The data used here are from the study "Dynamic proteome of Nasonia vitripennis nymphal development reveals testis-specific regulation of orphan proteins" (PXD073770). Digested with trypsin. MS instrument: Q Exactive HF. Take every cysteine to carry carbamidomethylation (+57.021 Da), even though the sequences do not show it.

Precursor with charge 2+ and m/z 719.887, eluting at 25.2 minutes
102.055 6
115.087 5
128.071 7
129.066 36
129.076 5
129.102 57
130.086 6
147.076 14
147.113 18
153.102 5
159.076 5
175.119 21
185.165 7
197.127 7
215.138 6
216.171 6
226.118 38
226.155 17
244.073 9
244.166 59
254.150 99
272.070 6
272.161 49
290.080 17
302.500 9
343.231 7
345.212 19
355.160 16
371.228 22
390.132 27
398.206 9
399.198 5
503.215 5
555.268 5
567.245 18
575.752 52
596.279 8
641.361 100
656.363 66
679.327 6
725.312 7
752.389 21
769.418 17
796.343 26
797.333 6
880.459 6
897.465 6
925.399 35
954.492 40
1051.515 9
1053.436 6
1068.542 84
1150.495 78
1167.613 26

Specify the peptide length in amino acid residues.
The peptide is 14 residues long.

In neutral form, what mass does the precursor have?
The expression (m/z − 1.00728) × 2 evaluates to 1437.759 Da.

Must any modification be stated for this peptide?
No, none.

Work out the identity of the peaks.
y1-H2O at 129.102 | y1-NH3 at 130.086 | y1 at 147.113 | b2 at 159.076 | int. QP at 226.118 | y2-H2O at 226.155 | y2 at 244.166 | b3-H2O at 254.150 | b3 at 272.161 | a4 at 343.231 | y3 at 345.212 | b4 at 371.228 | int. PAQT at 398.206 | int. VNGQ at 399.198 | y6 at 641.361 | y7-NH3 at 752.389 | y7 at 769.418 | y8-NH3 at 880.459 | y9 at 954.492 | y10-NH3 at 1051.515 | y10 at 1068.542 | y11 at 1167.613

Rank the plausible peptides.
1. ASIVNGQQPAQTPK (secure, 99%)

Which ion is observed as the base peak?
At m/z 641.361: y6, corresponding to the last 6 residues (PAQTPK), charge 1+.